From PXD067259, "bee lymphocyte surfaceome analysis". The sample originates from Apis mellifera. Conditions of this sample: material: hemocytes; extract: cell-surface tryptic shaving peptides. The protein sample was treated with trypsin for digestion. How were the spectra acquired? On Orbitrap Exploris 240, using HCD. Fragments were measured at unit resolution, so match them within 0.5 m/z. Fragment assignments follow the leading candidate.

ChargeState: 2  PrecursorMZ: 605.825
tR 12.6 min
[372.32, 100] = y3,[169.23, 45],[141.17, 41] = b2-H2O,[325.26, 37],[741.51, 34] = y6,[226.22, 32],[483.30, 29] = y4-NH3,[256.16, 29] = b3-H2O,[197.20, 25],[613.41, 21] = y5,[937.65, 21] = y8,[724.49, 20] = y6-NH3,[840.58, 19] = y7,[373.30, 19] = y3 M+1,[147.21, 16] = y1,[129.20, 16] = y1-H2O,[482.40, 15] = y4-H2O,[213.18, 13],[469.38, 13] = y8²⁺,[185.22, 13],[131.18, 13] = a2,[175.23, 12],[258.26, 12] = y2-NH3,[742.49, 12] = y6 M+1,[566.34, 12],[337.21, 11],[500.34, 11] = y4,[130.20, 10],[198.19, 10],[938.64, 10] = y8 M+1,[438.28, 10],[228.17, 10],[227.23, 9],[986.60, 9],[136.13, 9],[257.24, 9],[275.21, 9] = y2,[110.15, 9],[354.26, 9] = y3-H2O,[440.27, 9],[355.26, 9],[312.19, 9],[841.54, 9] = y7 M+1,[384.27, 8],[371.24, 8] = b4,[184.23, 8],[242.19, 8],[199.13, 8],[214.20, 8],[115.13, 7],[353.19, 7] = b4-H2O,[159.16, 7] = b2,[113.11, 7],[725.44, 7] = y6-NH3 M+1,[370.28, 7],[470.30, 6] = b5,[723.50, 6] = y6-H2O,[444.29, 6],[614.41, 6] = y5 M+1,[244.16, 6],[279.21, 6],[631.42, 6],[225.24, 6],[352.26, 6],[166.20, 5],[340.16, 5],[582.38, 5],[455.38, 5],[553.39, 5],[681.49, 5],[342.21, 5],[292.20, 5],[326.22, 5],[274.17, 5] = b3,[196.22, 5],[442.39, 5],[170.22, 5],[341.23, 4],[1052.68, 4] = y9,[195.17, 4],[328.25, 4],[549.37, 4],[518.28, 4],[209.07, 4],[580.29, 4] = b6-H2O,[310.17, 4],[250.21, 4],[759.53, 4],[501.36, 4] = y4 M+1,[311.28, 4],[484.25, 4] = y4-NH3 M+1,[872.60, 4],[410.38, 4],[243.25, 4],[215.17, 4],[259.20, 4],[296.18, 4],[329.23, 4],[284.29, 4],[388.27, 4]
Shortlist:
1) GTDPVQIQPQK (prob. 99%)
Chemical formula: C52H87N15O18
Theoretical neutral mass: 1209.6354 Da
Matched intensity: 50%
Bond coverage: 9 of 10
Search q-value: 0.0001
From protein: Integrin beta (LOC724950, A0A7M7M1H3)
Position in protein: 101-111
Species: Apis mellifera
Observed mass: 1209.635 Da